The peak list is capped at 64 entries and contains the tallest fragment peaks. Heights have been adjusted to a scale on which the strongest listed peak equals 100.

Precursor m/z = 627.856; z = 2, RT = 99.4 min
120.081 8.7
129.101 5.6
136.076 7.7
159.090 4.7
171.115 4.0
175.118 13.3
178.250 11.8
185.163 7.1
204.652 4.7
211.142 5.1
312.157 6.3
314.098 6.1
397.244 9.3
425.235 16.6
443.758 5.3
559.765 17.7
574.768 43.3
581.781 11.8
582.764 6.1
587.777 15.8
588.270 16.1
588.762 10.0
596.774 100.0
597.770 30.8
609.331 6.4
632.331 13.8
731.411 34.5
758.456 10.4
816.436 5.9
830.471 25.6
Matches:
1) (pyro)-QTVIVVENLTR (0.99)
Elemental formula: C55H95N15O18 | Theoretical neutral mass: 1253.6980 Da | Cleavages seen: 5 of 10 | Neutral mass: 1253.697 Da | Order taken from the database: Q1-V3, E7-T10
Ion assignments:
- 175.118: y1
- 312.157: b3
- 397.244: a4
- 425.235: b4
- 632.331: y5
- 731.411: y6
- 830.471: y7

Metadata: Conditions of this sample: organism: Saccharomyces cerevisiae. Digestion protease: trypsin. The experiment used HCD for fragmentation.